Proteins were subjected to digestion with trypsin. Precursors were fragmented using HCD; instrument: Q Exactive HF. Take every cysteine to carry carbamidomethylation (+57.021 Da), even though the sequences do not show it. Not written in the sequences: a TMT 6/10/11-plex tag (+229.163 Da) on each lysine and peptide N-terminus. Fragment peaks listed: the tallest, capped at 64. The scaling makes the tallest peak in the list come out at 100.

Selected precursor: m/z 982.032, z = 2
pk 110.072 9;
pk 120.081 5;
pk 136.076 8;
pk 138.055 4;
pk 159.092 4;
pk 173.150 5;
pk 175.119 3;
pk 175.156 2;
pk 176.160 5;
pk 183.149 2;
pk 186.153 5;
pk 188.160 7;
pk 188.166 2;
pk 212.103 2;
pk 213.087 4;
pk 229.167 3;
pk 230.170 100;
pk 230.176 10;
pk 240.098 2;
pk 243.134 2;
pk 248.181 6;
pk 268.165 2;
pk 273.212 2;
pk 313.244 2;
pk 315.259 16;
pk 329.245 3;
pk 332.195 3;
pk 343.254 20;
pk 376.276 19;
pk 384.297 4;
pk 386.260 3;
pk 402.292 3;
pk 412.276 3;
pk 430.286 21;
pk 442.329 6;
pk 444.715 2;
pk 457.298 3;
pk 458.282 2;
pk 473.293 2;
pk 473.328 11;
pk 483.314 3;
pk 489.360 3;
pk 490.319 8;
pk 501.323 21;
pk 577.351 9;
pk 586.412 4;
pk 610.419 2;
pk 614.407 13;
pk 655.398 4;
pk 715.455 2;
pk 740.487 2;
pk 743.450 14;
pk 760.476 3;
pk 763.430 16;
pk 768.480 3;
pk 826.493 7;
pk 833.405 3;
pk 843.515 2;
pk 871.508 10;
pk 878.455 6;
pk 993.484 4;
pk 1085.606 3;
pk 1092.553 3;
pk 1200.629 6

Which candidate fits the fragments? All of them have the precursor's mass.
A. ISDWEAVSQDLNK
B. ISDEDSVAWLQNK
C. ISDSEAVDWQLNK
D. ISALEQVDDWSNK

ISALEQVDDWSNK, option D.

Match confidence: 99%
Annotated peaks: y1 at 376.276 | y2 at 490.319 | y3 at 577.351 | y4 at 763.430 | y5 at 878.455 | y6 at 993.484 | y7 at 1092.553 | b1 at 343.254 | b2 at 430.286 | b3 at 501.323 | b4 at 614.407 | b5 at 743.450 | b6 at 871.508 | b8 at 1085.606 | b9 at 1200.629 | y2-NH3 at 473.293 | b2-H2O at 412.276 | b3-H2O at 483.314 | a1 at 315.259 | a2 at 402.292 | a3 at 473.328 | a4 at 586.412 | a5 at 715.455 | a6 at 843.515 | internal LE at 243.134 | W immonium at 159.092 | tag ion at 230.170